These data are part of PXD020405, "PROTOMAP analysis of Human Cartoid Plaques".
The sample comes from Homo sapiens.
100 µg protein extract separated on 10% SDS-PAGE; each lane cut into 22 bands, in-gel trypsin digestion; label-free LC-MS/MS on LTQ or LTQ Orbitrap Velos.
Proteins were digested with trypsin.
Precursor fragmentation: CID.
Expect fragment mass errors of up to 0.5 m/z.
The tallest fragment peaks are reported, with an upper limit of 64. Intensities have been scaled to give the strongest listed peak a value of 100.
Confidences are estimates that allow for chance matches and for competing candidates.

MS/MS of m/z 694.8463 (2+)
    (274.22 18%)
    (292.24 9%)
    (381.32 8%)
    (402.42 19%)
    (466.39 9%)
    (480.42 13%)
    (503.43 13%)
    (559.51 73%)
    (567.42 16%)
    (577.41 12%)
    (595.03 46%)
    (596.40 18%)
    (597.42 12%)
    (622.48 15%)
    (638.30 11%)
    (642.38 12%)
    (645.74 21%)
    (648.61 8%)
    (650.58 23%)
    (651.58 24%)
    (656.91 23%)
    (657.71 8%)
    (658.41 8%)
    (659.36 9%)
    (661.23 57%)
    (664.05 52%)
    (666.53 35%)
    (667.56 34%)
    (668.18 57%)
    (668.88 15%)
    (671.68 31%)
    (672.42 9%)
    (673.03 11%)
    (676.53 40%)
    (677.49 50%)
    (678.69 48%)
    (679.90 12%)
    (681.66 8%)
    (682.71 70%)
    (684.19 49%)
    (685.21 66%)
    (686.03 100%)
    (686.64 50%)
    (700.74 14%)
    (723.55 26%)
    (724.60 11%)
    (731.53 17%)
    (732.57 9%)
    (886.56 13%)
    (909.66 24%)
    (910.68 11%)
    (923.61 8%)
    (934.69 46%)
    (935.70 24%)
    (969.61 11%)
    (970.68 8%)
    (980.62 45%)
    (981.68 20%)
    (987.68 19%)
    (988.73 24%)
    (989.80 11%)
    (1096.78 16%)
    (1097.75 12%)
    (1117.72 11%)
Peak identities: 381.32 a4, 402.42 y4, 480.42 b5, 503.43 y5, 559.51 y10(2+), 595.03 y11(2+), 645.74 y12(2+), 666.53 y6, 686.03 p-H2O(2+), 723.55 y7 or b7, 886.56 b8, 909.66 y8, 910.68 y8 isotope, 969.61 b9-H2O, 970.68 b9-H2O isotope, 980.62 y9, 981.68 y9 isotope, 987.68 b9, 1117.72 y10
Matches: {"VTAHAE[Carbamidomethyl]GYTPSAK": "75%"}